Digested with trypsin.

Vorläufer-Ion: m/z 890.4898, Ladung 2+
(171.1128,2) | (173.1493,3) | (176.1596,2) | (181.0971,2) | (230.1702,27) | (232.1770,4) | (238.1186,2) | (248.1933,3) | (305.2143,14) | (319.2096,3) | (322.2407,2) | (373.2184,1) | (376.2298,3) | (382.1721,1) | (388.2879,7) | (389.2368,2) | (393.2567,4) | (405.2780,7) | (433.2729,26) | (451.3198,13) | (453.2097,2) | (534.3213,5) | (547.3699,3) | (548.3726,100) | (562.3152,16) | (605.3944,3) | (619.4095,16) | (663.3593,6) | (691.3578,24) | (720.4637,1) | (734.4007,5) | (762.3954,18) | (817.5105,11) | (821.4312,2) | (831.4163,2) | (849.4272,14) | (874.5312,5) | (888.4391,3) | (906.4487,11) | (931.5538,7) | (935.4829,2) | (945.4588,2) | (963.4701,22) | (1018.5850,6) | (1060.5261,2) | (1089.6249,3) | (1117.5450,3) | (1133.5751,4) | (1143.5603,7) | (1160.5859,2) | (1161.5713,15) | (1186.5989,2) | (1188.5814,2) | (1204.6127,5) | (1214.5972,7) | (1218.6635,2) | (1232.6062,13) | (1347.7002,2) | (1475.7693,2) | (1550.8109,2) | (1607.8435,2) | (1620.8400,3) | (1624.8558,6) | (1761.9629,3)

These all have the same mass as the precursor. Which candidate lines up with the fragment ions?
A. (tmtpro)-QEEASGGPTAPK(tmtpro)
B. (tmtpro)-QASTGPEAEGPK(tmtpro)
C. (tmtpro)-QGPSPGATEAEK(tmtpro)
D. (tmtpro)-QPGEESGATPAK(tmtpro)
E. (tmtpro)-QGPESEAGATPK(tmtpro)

It is A, (tmtpro)-QEEASGGPTAPK(tmtpro). Count of matched b and y ions: 21 for A, 6 for B, 3 for C, 7 for D and 7 for E.

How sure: high, 99%
Identified fragments: 548.37: y2, 433.27: b1, 691.36: b3, 963.47: b7, 762.40: b4, 562.32: b2, 619.41: y3, 1161.57: b9, 305.21: intact tag, 849.43: b5, 1232.61: b10, 451.32: y1, 817.51: y5, 906.45: b6, 1143.56: b9-H2O, 405.28: a1, 1214.60: b10-H2O, 931.55: y7, 1018.59: y8, 663.36: a3, 874.53: y6, 1204.61: a10, 734.40: a4, 534.32: a2, 1133.58: a9, 1089.62: y9, 888.44: b6-H2O, 831.42: b5-H2O, 821.43: a5, 1347.70: y11, 1218.66: y10, 1060.53: b8, 945.46: b7-H2O, 720.46: y4